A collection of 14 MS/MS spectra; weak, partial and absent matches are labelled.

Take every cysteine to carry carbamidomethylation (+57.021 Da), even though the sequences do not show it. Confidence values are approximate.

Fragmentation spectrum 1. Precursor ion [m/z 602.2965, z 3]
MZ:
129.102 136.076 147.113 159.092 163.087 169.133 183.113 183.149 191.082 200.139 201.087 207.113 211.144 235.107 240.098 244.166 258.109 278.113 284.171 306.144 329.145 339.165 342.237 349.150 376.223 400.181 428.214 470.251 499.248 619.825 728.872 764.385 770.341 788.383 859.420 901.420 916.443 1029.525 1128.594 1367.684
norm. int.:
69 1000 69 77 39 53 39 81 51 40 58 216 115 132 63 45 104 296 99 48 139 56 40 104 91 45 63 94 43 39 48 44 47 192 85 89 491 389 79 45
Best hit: [Carbamyl]-AYAAEQVLGAGFNWHK
Confidence: 80%
Annotation:
m/z 136.076: Y immonium
m/z 916.443: y8
m/z 1029.525: y9
m/z 278.113: b2
m/z 207.113: internal-YA-CO
m/z 788.383: y6
m/z 329.145: internal-AEQ
m/z 235.107: internal-YA
m/z 349.150: b3
m/z 258.109: internal-EQ
m/z 284.171: y2
m/z 470.251: y3
m/z 859.420: y7
m/z 1128.594: y10
m/z 159.092: W immonium
m/z 147.113: y1
m/z 129.102: y1-H2O
m/z 240.098: internal-EQ-H2O
m/z 428.214: internal-AEQV
m/z 201.087: internal-AE
m/z 306.144: internal-YAA
m/z 728.872: y13++
m/z 400.181: internal-AAEQ
m/z 1367.684: y12-H2O
m/z 764.385: y14++

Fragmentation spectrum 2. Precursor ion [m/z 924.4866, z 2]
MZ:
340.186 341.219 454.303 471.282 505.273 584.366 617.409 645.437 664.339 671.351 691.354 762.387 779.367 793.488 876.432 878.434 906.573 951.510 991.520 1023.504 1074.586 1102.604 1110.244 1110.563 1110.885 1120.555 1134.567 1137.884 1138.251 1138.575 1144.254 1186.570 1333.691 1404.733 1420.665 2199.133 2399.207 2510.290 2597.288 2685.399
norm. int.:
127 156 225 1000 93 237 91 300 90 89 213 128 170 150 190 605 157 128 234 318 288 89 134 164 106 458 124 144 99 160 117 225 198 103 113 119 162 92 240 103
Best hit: EEALALVTDLSDSLVDR picked at isotope +2
Confidence: 60%
Alternatives: LRALSKDDISENSMLR (10%)
Annotation (top candidate):
m/z 1120.555: y10

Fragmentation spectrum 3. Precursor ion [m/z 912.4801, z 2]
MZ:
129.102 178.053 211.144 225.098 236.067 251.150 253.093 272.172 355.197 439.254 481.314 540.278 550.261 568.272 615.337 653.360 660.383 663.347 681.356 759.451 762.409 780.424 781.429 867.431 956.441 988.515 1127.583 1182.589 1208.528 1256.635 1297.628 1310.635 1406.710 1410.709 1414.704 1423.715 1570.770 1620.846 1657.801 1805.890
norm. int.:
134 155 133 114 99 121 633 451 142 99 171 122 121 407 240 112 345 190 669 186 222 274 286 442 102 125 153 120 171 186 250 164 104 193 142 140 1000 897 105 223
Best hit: VLNQLEFIPEHVETR
Confidence: 60%
Annotation:
m/z 867.431: y7
m/z 1256.635: y10
m/z 1127.583: y9

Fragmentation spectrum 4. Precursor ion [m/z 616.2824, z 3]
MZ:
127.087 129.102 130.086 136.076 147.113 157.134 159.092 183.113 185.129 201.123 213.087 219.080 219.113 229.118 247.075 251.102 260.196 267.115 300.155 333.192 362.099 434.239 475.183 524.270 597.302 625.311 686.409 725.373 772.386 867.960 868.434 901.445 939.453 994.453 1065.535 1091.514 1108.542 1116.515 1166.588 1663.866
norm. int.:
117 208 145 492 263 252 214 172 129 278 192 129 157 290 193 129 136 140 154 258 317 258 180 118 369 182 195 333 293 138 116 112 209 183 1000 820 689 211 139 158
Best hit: IDMDYTPDK[Carbamyl]QYTWK
Confidence: 75%
Alternatives: [Carbamyl]-IDMDYTPDKQYTWK (10%)
Annotation (top candidate):
m/z 1091.514: y8-NH3
m/z 1108.542: y8
m/z 136.076: Y immonium
m/z 597.302: y4
m/z 362.099: internal-DMD
m/z 229.118: b2
m/z 201.123: a2
m/z 147.113: y1
m/z 434.239: y3
m/z 333.192: y2
m/z 159.092: W immonium
m/z 129.102: y1-H2O
m/z 247.075: internal-DM
m/z 213.087: internal-PD
m/z 475.183: b4
m/z 130.086: y1-NH3
m/z 219.080: internal-DM-CO

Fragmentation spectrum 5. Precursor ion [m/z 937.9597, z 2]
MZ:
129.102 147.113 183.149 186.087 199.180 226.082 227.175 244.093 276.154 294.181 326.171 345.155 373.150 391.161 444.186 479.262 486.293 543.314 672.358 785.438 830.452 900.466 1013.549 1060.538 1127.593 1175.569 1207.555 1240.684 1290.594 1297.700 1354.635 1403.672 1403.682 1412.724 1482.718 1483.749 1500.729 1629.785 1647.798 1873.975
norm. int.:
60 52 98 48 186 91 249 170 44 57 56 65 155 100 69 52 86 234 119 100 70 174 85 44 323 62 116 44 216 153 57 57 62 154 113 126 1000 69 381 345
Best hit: ENFADGINIDIEGPIEK picked at isotope +1
Confidence: 99%
Modified residues: none
Elemental formula: C82H128N20O30
Theoretical neutral mass: 1872.9105 Da
Cleavages seen: 14 of 16
Annotation:
m/z 1127.593: y10
m/z 543.314: y5
m/z 900.466: y8
m/z 244.093: b2
m/z 373.150: b3-H2O
m/z 1412.724: y13
m/z 1297.700: y12
m/z 672.358: y6
m/z 391.161: b3
m/z 785.438: y7
m/z 226.082: b2-H2O
m/z 486.293: y4
m/z 1013.549: y9
m/z 444.186: b4-H2O
m/z 129.102: y1-H2O
m/z 147.113: y1
m/z 1240.684: y11
m/z 276.154: y2

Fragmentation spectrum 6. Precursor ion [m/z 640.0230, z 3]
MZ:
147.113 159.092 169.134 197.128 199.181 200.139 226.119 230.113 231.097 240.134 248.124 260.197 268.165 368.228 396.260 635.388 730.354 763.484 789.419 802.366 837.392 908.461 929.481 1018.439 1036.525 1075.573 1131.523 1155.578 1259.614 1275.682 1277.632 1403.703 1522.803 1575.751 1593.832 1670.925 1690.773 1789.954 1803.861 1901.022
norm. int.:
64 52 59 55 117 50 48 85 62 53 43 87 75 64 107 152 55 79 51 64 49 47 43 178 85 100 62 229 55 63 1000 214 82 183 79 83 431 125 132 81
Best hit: KPVAPAAKPEAKPQWAQT
Confidence: 90%
Modified residues: none
Elemental formula: C88H140N24O24
Theoretical neutral mass: 1917.0472 Da
Cleavages seen: 8 of 17
Annotation:
m/z 1155.578: y10
m/z 635.388: b7
m/z 1789.954: y17
m/z 396.260: b4
m/z 230.113: y2-H2O
m/z 1670.925: b16
m/z 1522.803: y14
m/z 1593.832: y15
m/z 763.484: b8
m/z 268.165: internal-PVA
m/z 368.228: internal-PAAK
m/z 231.097: y2-NH3
m/z 730.354: y6
m/z 240.134: internal-APA
m/z 159.092: W immonium
m/z 929.481: y8
m/z 248.124: y2

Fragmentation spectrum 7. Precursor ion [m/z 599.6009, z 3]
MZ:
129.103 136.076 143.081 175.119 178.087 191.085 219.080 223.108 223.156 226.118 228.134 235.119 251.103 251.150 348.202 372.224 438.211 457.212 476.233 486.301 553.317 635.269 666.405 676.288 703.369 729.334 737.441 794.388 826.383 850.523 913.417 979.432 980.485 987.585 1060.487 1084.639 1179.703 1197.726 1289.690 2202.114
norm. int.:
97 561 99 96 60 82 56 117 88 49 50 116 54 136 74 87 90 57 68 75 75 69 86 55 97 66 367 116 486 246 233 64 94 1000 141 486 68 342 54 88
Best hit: YSQDGSVFSPYQHN[Ammonia-loss]GK
Confidence: 35%
Annotation:
m/z 136.076: Y immonium
m/z 826.383: y7
m/z 913.417: y8
m/z 1060.487: y9
m/z 223.108: a2
m/z 129.103: y1-H2O
m/z 438.211: y4
m/z 729.334: y6
m/z 457.212: y8++
m/z 251.103: b2

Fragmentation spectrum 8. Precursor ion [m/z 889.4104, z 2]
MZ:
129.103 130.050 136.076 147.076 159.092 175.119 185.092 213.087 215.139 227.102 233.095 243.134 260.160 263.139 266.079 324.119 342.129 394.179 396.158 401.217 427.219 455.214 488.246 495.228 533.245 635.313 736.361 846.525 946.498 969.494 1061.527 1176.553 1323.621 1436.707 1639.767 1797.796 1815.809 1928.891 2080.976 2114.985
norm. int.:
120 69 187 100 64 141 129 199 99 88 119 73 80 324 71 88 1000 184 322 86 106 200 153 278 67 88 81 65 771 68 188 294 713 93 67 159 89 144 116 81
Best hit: DPEIFDDPLTFSPER
Confidence: 90%
Modified residues: none
Elemental formula: C80H116N18O28
Theoretical neutral mass: 1776.8206 Da
Cleavages seen: 11 of 14
Annotation:
m/z 342.129: b3
m/z 946.498: y8
m/z 1323.621: y11
m/z 1176.553: y10
m/z 455.214: b4
m/z 213.087: b2
m/z 1061.527: y9
m/z 488.246: y4
m/z 175.119: y1
m/z 185.092: a2
m/z 427.219: a4
m/z 215.139: internal-LT
m/z 1436.707: y12
m/z 227.102: internal-PE
m/z 324.119: b3-H2O
m/z 635.313: y5
m/z 401.217: y3
m/z 736.361: y6
m/z 243.134: internal-EI

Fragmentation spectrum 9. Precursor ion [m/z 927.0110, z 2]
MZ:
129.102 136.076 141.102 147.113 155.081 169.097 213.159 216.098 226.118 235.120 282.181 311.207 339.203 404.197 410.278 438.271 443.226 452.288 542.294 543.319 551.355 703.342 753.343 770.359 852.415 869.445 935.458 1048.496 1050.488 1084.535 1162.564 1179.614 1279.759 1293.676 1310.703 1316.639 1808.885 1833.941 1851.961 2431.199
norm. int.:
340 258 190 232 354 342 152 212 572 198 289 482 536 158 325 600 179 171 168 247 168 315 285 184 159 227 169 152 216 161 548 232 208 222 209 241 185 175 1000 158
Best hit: GVSQAVNNVNTIIGPALVS
Confidence: 90%
Modified residues: none
Elemental formula: C80H137N23O27
Theoretical neutral mass: 1852.0054 Da
Cleavages seen: 5 of 18
Annotation:
m/z 226.118: b3-H2O
m/z 339.203: internal-IGPA
m/z 129.102: a2
m/z 282.181: internal-PAL
m/z 753.343: b8-NH3
m/z 543.319: y6
m/z 1179.614: b12-H2O
m/z 869.445: b9
m/z 1293.676: b13-NH3
m/z 1310.703: b13
m/z 443.226: b5
m/z 542.294: b6
m/z 1084.535: b11
m/z 852.415: b9-NH3

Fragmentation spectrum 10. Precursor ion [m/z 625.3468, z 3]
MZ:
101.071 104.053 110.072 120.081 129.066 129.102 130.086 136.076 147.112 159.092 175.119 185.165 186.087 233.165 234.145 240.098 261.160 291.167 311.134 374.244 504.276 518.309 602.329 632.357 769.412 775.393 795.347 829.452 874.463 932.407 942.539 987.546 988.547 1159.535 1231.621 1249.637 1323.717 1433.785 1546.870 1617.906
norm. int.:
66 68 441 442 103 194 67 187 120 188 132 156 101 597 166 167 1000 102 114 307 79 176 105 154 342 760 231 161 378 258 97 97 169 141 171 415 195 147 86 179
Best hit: QQALGRPILYSNWLSK
Confidence: 90%
Modified residues: none
Elemental formula: C86H136N24O23
Theoretical neutral mass: 1873.0210 Da
Cleavages seen: 5 of 15
Annotation:
m/z 1323.717: b12-H2O
m/z 129.102: y1-H2O
m/z 159.092: W immonium
m/z 136.076: Y immonium
m/z 1617.906: y14
m/z 240.098: b2-NH3
m/z 234.145: y2
m/z 1433.785: y12
m/z 147.112: y1
m/z 311.134: b3-NH3
m/z 602.329: y10-NH3++
m/z 1546.870: y13
m/z 130.086: y1-NH3
m/z 101.071: a1

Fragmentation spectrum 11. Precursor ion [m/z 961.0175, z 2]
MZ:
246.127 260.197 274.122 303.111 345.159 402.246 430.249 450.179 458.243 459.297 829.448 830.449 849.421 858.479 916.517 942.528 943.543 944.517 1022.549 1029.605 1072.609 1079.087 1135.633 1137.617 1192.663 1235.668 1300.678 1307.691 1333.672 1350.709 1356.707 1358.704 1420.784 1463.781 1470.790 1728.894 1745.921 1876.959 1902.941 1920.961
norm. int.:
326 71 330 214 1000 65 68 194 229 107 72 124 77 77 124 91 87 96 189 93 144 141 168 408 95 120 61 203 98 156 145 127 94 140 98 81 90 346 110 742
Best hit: CLALLDYLTNNK[Carbamyl]AQLK
Confidence: 85%
Modified residues: carbamylation on K12
Elemental formula: C84H141N23O26S
Theoretical neutral mass: 1920.0139 Da
Cleavages seen: 9 of 15
Annotation:
m/z 345.159: b3
m/z 274.122: b2
m/z 246.127: a2
m/z 458.243: b4
m/z 1350.709: y11
m/z 1072.609: y9
m/z 1463.781: y12
m/z 1235.668: y10
m/z 459.297: y4
m/z 1333.672: y11-NH3
m/z 849.421: b7
m/z 858.479: y7
m/z 260.197: y2
m/z 430.249: a4

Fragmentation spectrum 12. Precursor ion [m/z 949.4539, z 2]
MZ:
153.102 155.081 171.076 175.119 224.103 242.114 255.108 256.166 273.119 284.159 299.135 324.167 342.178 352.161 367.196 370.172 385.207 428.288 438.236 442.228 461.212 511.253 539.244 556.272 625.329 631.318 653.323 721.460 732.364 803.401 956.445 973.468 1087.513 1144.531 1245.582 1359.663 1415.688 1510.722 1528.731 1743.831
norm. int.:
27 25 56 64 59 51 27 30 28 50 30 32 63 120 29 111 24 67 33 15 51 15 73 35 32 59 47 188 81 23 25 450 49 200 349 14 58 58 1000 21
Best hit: GPSGAP[Oxidation]GITGNP[Oxidation]GATGINGDR
Confidence: 75%
Annotation:
m/z 1528.731: y16
m/z 973.468: y10
m/z 1245.582: y13
m/z 1144.531: y12
m/z 352.161: b5-H2O
m/z 370.172: b5
m/z 732.364: y7
m/z 175.119: y1
m/z 342.178: a5
m/z 224.103: b3-H2O
m/z 631.318: y6
m/z 1510.722: y16-H2O
m/z 1415.688: y15
m/z 171.076: internal-P[Oxidation]G
m/z 461.212: y4
m/z 242.114: b3
m/z 284.159: internal-P[Oxidation]GI
m/z 1087.513: y11
m/z 653.323: b8
m/z 556.272: internal-P[Oxidation]GITGN
m/z 625.329: a8
m/z 299.135: b4
m/z 273.119: y2-NH3
m/z 956.445: y10-NH3
m/z 155.081: b2
m/z 385.207: internal-P[Oxidation]GIT
m/z 803.401: y8
m/z 1743.831: y19
m/z 442.228: internal-P[Oxidation]GITG

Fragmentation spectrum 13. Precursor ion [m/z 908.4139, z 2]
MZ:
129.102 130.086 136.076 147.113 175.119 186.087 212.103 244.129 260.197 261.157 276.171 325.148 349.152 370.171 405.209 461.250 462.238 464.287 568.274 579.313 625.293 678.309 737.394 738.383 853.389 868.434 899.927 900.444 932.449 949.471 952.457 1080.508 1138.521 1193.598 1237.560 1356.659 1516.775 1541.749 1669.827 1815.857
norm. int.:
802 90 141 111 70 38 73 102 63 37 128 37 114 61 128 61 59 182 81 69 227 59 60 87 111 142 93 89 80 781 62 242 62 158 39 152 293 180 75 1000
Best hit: KDGDYVDAVNCN[Deamidated]GFIK
Confidence: 99%
Modified residues: deamidation on N12
Elemental formula: C78H118N20O28S
Theoretical neutral mass: 1814.8145 Da
Cleavages seen: 8 of 15
Annotation:
m/z 129.102: y1-H2O
m/z 464.287: y4
m/z 136.076: Y immonium
m/z 147.113: y1
m/z 853.389: y7
m/z 244.129: b2
m/z 130.086: y1-NH3
m/z 579.313: y5
m/z 260.197: y2
m/z 952.457: y8
m/z 1138.521: y10
m/z 678.309: b6

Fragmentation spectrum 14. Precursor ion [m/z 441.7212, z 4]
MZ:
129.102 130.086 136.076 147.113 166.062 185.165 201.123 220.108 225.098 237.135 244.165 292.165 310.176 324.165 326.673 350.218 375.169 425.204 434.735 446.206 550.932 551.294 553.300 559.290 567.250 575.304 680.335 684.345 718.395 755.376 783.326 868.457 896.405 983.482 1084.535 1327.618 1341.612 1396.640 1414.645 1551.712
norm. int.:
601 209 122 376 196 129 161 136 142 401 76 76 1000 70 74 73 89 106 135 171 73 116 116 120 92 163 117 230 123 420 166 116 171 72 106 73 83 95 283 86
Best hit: DVKPDN[Ammonia-loss]MLLDGEGHLK
Confidence: 35%
Annotation:
m/z 129.102: y1-H2O
m/z 755.376: y7
m/z 147.113: y1
m/z 130.086: y1-NH3
m/z 896.405: b8
m/z 783.326: b7
m/z 434.735: y8++
m/z 868.457: y8
m/z 292.165: y5++

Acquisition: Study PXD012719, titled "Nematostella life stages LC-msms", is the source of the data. The sample material stems from Nematostella vectensis. For digestion, trypsin was used. Instrument used: Q Exactive. The peak lists were processed by MaxQuant, which moves fragments of known charge to their 1+ m/z.